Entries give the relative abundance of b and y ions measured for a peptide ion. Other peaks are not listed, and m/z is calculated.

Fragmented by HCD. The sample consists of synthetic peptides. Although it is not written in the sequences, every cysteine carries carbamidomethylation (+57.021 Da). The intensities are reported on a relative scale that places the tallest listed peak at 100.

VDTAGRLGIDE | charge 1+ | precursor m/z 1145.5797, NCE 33
1. 215.103:2 "b2"
2. 263.087:4 "y2"
3. 316.150:5 "b3"
4. 387.187:3 "b4"
5. 433.193:1 "y4"
6. 444.209:1 "b5"
7. 546.277:3 "y5"
8. 600.310:18 "b6"
9. 702.378:3 "y6"
10. 713.394:3 "b7"
11. 759.400:3 "y7"
12. 770.416:3 "b8"
13. 830.437:4 "y8"
14. 883.500:5 "b9"
15. 931.484:100 "y9"
16. 998.527:66 "b10"
17. 1046.511:2 "y10"

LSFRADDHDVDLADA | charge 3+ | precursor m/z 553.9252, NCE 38
1. 201.123:5 "b2"
2. 205.082:20 "y2"
3. 471.725:9 "b8++"
4. 529.239:73 "b9++"
5. 578.773:8 "b10++"
6. 603.298:2 "y6"
7. 636.286:100 "b11++"
8. 690.357:8 "b6"
9. 692.828:4 "b12++"
10. 805.384:13 "b7"
11. 942.443:2 "b8"
12. 1057.470:3 "b9"

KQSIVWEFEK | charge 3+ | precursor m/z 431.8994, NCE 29
1. 147.113:28 "y1"
2. 257.161:18 "b2"
3. 276.155:19 "y2"
4. 344.193:42 "b3"
5. 369.676:4 "y5++"
6. 423.224:62 "y3"
7. 457.277:81 "b4"
8. 552.266:54 "y4"
9. 556.345:41 "b5"
10. 574.293:19 "b9++"
11. 738.346:100 "y5"
12. 742.425:8 "b6"
13. 837.414:9 "y6"

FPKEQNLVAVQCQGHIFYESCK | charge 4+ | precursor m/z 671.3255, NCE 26
1. 147.113:4 "y1"
2. 245.128:2 "b2"
3. 307.143:3 "y2"
4. 372.687:8 "b6++"
5. 394.175:6 "y3"
6. 429.229:22 "b7++"
7. 478.764:10 "b8++"
8. 514.282:7 "b9++"
9. 519.559:3 "y12+++"
10. 523.218:4 "y4"
11. 552.582:3 "y13+++"
12. 576.261:2 "y14+++"
13. 630.325:2 "b5"
14. 634.790:2 "y10++"
15. 646.978:1 "y16+++"
16. 686.281:5 "y5"
17. 714.805:14 "y11++"
18. 744.367:16 "b6"
19. 778.835:18 "y12++"
20. 813.391:2 "y20+++"
21. 828.369:29 "y13++"
22. 833.350:8 "y6"
23. 845.742:5 "y21+++"
24. 846.063:7 "b21+++"
25. 857.452:20 "b7"
26. 863.887:100 "y14++"
27. 913.422:33 "y15++"
28. 925.473:1 "b16++"
29. 946.434:3 "y7"
30. 956.520:6 "b8"
31. 969.964:1 "y16++"
32. 1027.557:5 "b9"
33. 1083.493:2 "y8"
34. 1126.625:1 "b10"
35. 1140.514:5 "y9"
36. 1428.604:4 "y11"